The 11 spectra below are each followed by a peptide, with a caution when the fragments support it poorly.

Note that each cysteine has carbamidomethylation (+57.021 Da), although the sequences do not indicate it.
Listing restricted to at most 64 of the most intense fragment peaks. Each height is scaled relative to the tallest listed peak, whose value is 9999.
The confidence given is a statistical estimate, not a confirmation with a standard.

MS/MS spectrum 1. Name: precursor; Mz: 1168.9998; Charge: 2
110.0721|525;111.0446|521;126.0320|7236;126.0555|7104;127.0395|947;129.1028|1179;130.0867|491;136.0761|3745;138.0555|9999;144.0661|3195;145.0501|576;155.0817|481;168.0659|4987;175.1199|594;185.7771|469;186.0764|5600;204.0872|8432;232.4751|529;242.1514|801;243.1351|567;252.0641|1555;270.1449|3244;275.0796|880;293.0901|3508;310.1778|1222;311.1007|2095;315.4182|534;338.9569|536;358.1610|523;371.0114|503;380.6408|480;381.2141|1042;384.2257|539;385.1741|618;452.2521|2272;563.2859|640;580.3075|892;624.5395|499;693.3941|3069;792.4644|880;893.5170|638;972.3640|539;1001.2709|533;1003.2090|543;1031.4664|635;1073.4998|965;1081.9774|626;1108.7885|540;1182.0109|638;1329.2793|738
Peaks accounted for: 310.1778 [y2]; 381.2141 [y3]; 452.2521 [y4]; 580.3075 [y5]; 693.3941 [y6]; 792.4644 [y7]; 893.5170 [y8]; 129.1028 [y1-H2O]; 130.0867 [y1-NH3]; 563.2859 [y5-NH3]; 270.1449 [b3-H2O]; 358.1610 [internal IED]; 384.2257 [internal LQAA]; 136.0761 [immonium Y]
Ranking:
1. SSIEDYDDSTS(+79.97)YTVLQAAYK as its M+1 isotope - 0.30
2. S(+79.97)SIEDYDDSTSYTVLQAAYK as its M+1 isotope - 0.15
3. SSIEDYDDS(+79.97)TSYTVLQAAYK as its M+1 isotope - 0.10
4. SSIEDYDDST(+79.97)SYTVLQAAYK as its M+1 isotope - 0.10

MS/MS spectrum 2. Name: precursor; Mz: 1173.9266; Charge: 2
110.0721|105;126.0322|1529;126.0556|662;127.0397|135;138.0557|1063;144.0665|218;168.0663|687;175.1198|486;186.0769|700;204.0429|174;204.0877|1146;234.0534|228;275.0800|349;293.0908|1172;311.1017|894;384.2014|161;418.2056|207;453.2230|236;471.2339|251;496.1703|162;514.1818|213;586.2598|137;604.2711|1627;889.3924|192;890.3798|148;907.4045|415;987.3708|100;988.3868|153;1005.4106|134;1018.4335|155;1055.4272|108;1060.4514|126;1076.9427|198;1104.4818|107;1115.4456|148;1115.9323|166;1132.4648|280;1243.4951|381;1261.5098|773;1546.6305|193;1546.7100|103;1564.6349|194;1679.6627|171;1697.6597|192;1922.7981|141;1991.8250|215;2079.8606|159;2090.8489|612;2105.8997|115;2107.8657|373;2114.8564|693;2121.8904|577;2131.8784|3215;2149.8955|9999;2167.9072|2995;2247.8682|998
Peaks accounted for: 175.1198 [y1]; 418.2056 [y3]; 604.2711 [y5]; 1132.4648 [y10]; 1261.5098 [y11]; 586.2598 [y5-H2O]; 1115.4456 [y10-NH3]; 1243.4951 [y11-H2O]; 1679.6627 [y15-H2O]; 1922.7981 [y17-H3PO4]; 384.2014 [b4-H3PO4]; 987.3708 [b9-H3PO4]; 110.0721 [immonium H]
Ranking:
1. S(+79.97)ASRS(+79.97)PSHDENQGNDGENER as its M+1 isotope - 0.25
2. S(+79.97)ASRSPS(+79.97)HDENQGNDGENER as its M+1 isotope - 0.20
3. SASRS(+79.97)PS(+79.97)HDENQGNDGENER as its M+1 isotope - 0.15
4. SAS(+79.97)RSPS(+79.97)HDENQGNDGENER as its M+1 isotope - 0.10

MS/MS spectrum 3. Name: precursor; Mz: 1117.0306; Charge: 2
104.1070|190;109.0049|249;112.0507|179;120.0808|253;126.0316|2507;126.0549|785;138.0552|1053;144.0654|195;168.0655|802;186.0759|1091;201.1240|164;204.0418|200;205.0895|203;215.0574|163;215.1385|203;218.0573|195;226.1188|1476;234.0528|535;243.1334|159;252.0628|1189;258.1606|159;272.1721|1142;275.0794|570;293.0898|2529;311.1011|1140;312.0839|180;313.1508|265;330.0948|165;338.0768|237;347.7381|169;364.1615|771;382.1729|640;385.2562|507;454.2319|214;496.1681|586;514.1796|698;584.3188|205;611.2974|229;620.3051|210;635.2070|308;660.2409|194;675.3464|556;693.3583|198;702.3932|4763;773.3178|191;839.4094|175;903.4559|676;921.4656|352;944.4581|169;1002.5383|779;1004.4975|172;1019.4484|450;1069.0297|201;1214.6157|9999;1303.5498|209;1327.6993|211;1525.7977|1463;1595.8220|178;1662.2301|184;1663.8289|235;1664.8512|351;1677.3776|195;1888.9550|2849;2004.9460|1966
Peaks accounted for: 272.1721 [y2]; 385.2562 [y3]; 702.3932 [y6]; 1002.5383 [y9]; 1214.6157 [y11]; 1327.6993 [y12]; 1525.7977 [y14]; 2004.9460 [y18]; 454.2319 [b4]; 1019.4484 [b9]; 921.4656 [b9-H3PO4]; 201.1240 [a2]; 215.1385 [internal TL]; 226.1188 [internal PQ]; 313.1508 [internal PQS]
Ranking:
1. DLPQSS(+79.97)PTLPDSNVPGYLPR - 0.55
2. DLPQS(+79.97)SPTLPDSNVPGYLPR - 0.30
From protein: Afadin (A0A913X0V0) | Protein positions: 1172-1191

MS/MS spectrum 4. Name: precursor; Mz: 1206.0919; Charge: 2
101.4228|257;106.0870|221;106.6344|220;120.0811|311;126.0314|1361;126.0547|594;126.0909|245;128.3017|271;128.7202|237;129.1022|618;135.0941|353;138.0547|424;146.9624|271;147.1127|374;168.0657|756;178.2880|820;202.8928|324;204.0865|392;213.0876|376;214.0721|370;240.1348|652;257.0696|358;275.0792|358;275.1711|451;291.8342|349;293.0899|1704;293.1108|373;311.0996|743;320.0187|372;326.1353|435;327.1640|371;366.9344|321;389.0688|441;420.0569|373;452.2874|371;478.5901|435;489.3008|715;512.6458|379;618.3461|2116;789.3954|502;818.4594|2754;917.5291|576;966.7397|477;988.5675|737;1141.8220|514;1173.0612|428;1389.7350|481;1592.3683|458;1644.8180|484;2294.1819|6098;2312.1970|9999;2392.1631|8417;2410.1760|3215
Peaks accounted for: 147.1127 [y1]; 275.1711 [y2]; 489.3008 [y4]; 618.3461 [y5]; 818.4594 [y7]; 917.5291 [y8]; 988.5675 [y9]; 129.1022 [y1-H2O]; 240.1348 [b2-H2O]; 327.1640 [b3-H3PO4]; 2410.1760 [parent]
Ranking:
1. EKS(+79.97)LLQNEGDDLAVTVETLQK as its M+1 isotope - 0.90
Formula: C99H169N26O41P | Backbone bonds with an ion: 7 of 20

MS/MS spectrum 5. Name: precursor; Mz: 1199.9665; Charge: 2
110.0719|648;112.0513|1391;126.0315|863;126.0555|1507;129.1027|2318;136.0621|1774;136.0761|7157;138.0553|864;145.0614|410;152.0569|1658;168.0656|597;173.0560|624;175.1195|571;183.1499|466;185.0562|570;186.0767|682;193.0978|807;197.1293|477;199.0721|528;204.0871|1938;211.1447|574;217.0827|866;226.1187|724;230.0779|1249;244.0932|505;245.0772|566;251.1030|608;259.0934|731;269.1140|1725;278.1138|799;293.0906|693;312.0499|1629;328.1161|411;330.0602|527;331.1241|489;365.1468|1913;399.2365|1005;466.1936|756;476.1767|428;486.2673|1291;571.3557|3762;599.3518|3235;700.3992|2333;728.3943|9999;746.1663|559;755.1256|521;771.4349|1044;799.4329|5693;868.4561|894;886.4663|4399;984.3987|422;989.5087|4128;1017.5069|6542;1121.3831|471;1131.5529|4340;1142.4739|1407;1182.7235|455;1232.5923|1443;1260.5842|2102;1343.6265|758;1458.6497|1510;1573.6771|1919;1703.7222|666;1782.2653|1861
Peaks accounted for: 269.1140 [y2]; 399.2365 [b3]; 486.2673 [b4]; 599.3518 [b5]; 728.3943 [b6]; 799.4329 [b7]; 886.4663 [b8]; 1017.5069 [b9]; 1131.5529 [b10]; 1260.5842 [b11]; 251.1030 [y2-H2O]; 365.1468 [y4-H2O]; 868.4561 [b8-H2O]; 1343.6265 [b12-H3PO4]; 1458.6497 [b13-H3PO4]; 1573.6771 [b14-H3PO4]; 571.3557 [a5]; 700.3992 [a6]; 771.4349 [a7]; 989.5087 [a9]; 1232.5923 [a11]; 145.0614 [internal DG-CO]; 173.0560 [internal DG]; 199.0721 [internal ES-H2O]; 217.0827 [internal ES]; 230.0779 [internal DGG]; 244.0932 [internal NE]; 245.0772 [internal DE]; 278.1138 [internal GGY]; 331.1241 [internal TDGG]; 136.0761 [immonium Y]
Ranking:
1. RLESIEASMNET(+79.97)DDETDGGYS - 0.95
Formula: C92H144N25O46PS | Backbone bonds with an ion: 10 of 20 | From protein: Uncharacterized protein (A0A913XQA7) | Protein positions: 1984-2004

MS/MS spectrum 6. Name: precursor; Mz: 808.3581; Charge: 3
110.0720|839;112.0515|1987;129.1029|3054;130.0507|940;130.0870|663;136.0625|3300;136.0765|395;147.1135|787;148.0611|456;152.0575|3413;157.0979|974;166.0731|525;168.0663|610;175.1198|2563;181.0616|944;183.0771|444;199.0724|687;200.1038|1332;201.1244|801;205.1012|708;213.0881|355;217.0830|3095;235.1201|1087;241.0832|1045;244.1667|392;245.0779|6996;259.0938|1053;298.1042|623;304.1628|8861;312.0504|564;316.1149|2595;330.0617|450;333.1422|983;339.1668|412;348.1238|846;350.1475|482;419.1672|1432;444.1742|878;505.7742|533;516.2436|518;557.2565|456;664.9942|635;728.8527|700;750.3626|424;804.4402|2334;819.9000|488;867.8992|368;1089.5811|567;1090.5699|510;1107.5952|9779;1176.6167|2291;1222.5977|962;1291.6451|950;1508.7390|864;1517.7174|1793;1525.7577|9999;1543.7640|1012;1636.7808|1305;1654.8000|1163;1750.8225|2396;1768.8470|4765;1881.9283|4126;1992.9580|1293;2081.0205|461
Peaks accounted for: 175.1198 [y1]; 304.1628 [y2]; 516.2436 [y4]; 505.7742 [y8++]; 1107.5952 [y9]; 245.0779 [b2]; 316.1149 [b3]; 444.1742 [b4]; 557.2565 [b5]; 1089.5811 [y9-H2O]; 1090.5699 [y9-NH3]; 1176.6167 [y10-H3PO4]; 1291.6451 [y11-H3PO4]; 1525.7577 [y13-H3PO4]; 1654.8000 [y14-H3PO4]; 1768.8470 [y15-H3PO4]; 1881.9283 [y16-H3PO4]; 2081.0205 [y18-H3PO4]; 298.1042 [b3-H2O]; 217.0830 [a2]; 200.1038 [internal AQ]; 213.0881 [internal PD]; 235.1201 [internal PH]; 350.1475 [internal PHD]; 110.0720 [immonium H]
Ranking:
1. DEAQLNEPHDS(+79.97)PPIQRPDER - 0.99
Formula: C97H152N31O40P | Backbone bonds with an ion: 9 of 19 | From protein: C3H1-type domain-containing protein (A0A913XLN1) | Protein positions: 378-397

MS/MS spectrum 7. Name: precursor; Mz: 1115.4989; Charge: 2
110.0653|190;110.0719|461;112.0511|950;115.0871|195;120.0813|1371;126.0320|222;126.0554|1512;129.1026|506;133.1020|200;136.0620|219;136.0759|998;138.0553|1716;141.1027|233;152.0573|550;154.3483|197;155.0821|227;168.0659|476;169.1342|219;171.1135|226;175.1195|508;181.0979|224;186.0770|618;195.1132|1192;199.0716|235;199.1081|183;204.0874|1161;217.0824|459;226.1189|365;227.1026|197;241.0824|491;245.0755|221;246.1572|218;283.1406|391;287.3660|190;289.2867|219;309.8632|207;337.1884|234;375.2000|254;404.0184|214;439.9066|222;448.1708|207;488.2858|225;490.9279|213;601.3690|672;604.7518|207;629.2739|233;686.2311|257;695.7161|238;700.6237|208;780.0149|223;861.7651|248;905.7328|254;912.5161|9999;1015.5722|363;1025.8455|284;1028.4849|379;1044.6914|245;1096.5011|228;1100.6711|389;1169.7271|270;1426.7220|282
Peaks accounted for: 175.1195 [y1]; 246.1572 [y2]; 375.2000 [y3]; 488.2858 [y4]; 601.3690 [y5]; 912.5161 [y8]
Ranking:
1. VSDSESTS(+79.97)DDTIPVDILEAR as its M+1 isotope - 0.15
2. VSDSES(+79.97)TSDDTIPVDILEAR as its M+1 isotope - 0.15
3. VSDSESTSDDT(+79.97)IPVDILEAR as its M+1 isotope - 0.15
4. VSDS(+79.97)ESTSDDTIPVDILEAR as its M+1 isotope - 0.10

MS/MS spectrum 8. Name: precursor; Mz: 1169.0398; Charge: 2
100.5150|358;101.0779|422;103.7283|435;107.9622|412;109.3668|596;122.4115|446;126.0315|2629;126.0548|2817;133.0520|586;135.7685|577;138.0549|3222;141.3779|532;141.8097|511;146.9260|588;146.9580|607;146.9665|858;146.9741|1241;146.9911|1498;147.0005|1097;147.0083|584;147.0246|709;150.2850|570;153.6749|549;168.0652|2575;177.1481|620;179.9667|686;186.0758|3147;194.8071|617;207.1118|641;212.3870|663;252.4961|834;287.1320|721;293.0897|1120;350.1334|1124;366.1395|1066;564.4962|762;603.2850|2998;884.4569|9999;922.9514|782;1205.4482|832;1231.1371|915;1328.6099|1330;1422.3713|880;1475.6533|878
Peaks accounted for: 603.2850 [y5]; 884.4569 [y8]; 1328.6099 [y12]; 1475.6533 [y13]; 350.1334 [b3]; 207.1118 [a2]
Ranking:
1. AYDSVDPLFDDDVPAINNNNK as its M+1 isotope - 0.90
Formula: C101H150N26O38 | Backbone bonds with an ion: 5 of 20 | From protein: DnaJ homolog subfamily C member 2 (A0A913X2R3) | Protein positions: 157-177

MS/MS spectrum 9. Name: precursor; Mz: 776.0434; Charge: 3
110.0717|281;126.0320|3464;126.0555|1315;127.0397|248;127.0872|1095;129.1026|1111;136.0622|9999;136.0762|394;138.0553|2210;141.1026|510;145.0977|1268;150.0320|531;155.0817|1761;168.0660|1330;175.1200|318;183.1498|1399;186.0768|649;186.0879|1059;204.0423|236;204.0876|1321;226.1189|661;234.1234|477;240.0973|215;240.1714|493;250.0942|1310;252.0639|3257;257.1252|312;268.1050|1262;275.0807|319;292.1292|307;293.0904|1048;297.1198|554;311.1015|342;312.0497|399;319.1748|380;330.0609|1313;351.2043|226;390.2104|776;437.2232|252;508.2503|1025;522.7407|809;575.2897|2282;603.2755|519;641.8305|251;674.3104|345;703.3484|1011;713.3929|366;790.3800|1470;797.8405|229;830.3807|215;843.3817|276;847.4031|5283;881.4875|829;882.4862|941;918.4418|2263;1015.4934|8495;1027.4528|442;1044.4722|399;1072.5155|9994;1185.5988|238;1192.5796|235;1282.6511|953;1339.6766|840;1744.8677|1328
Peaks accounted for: none
Ranking: none found

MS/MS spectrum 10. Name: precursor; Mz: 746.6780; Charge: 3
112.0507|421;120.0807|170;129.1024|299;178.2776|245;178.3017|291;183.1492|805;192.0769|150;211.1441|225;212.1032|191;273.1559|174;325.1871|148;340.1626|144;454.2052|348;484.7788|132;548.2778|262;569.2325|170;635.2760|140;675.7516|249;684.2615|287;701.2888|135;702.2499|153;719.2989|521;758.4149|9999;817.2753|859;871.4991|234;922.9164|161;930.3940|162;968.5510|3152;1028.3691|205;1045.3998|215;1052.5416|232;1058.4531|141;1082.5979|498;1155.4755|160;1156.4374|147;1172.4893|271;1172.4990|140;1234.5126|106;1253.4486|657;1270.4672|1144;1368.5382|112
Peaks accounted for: 548.2778 [y5]; 758.4149 [y7]; 871.4991 [y8]; 968.5510 [y9]; 484.7788 [y9++]; 1082.5979 [y10]; 273.1559 [b3]; 702.2499 [b6]; 817.2753 [b7]; 1028.3691 [b9]; 1156.4374 [b10]; 1270.4672 [b11]; 684.2615 [b12++]; 719.2989 [b7-H3PO4]; 930.3940 [b9-H3PO4]; 1058.4531 [b10-H3PO4]; 1172.4990 [b11-H3PO4]; 1253.4486 [b11-NH3]; 635.2760 [b12-H3PO4++]; 675.7516 [b12-NH3++]; 183.1492 [internal PI-CO]; 211.1441 [internal PI]; 212.1032 [internal PN]; 325.1871 [internal NPI]; 340.1626 [internal PNQ]; 454.2052 [internal PNQN]; 120.0807 [immonium F]
Ranking:
1. SGKS(+79.97)FDDPNQNPIPLNTASR - 0.80
2. S(+79.97)GKSFDDPNQNPIPLNTASR - 0.10

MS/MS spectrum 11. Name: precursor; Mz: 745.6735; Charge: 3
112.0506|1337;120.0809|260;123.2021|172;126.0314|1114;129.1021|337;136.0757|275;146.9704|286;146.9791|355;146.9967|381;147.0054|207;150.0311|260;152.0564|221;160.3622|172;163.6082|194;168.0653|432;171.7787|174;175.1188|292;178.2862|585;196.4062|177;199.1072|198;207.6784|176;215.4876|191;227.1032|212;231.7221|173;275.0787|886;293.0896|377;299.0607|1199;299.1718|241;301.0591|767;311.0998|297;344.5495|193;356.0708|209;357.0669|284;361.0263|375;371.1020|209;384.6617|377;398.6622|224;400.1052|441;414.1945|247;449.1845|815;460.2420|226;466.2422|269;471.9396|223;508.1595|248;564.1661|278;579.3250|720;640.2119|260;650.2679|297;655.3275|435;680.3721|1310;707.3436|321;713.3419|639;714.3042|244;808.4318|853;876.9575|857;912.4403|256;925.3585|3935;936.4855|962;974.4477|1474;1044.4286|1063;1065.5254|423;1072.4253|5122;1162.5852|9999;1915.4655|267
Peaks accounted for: 175.1188 [y1]; 466.2422 [y3]; 579.3250 [y4]; 680.3721 [y5]; 808.4318 [y6]; 936.4855 [y7]; 1065.5254 [y8]; 1162.5852 [y9]; 655.3275 [y10++]; 912.4403 [y14++]; 398.6622 [b6++]; 925.3585 [b7]; 1072.4253 [b8]; 414.1945 [b7-H3PO4++]; 974.4477 [b8-H3PO4]; 1044.4286 [a8]; 199.1072 [internal PE-CO]; 227.1032 [internal PE]; 120.0809 [immonium F]; 136.0757 [immonium Y]
Ranking:
1. S(+79.97)RSFTHEFPEQQTLYQR as its M+1 isotope - 0.55
2. SRS(+79.97)FTHEFPEQQTLYQR as its M+1 isotope - 0.35
3. SRSFT(+79.97)HEFPEQQTLYQR as its M+1 isotope - 0.05
From protein: Spermatogenesis-associated protein 2 PUB-like domain-containing protein (A0A913WUN2) | Protein positions: 248-264

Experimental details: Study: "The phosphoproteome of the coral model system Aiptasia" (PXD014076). The analysed material came from Exaiptasia diaphana. Phosphoproteomics of the sea anemone Aiptasia comparing aposymbiotic (symbiont-free) and symbiotic anemones. Urea lysis, FASP trypsin/Lys-C digestion, high pH reversed-phase fractionation, TiO2 phosphopeptide enrichment, nanoLC on C18 with Q Exactive HF (DDA) or Orbitrap Fusion Lumos (DIA). The sample was digested using trypsin. Processing: isotope clusters collapsed and converted to charge 1; other peaks left as measured.